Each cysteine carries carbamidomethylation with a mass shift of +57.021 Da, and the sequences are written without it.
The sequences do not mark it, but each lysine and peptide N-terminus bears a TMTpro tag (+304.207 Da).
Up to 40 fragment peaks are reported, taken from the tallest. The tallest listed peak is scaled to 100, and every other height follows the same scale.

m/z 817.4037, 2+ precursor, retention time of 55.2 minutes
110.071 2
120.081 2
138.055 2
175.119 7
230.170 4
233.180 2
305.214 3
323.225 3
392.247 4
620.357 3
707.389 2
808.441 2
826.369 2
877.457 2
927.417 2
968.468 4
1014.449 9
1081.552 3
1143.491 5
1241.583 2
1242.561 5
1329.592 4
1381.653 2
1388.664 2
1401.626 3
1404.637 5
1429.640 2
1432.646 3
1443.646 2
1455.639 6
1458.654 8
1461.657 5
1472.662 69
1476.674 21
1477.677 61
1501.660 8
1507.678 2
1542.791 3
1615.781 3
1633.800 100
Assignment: SVESTCLCFAR
Certainty: probable
Mods: only the fixed ones
Molecular formula: C62[13C]7H113N17[15N]2O22S2
Calculated monoisotopic mass: 1632.7925 Da
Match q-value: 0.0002
From protein: E3 ubiquitin-protein ligase TRIP12 (Trip12, F1LP64)
Residues: 624-634
Taxon: Rattus norvegicus
Order taken from the database: F9-A10
Peak labels:
175.119 y1
826.369 y6
927.417 y7
1014.449 y8
1143.491 y9
1242.561 y10
392.247 b1
620.357 b3
707.389 b4
808.441 b5
968.468 b6
1081.552 b7
1241.583 b8
1633.800 precursor
120.081 imm F
305.214 cleaved tag

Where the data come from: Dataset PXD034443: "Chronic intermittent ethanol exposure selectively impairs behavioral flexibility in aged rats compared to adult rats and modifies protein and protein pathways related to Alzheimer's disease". The sample originates from Rattus norvegicus. The sample: material: hippocampus; time: young adult (8 weeks old at start); tmt mix: ethanol gavage and water gavage rats; fraction: 24. The peptides result from digestion with trypsin. Run on Q Exactive HF.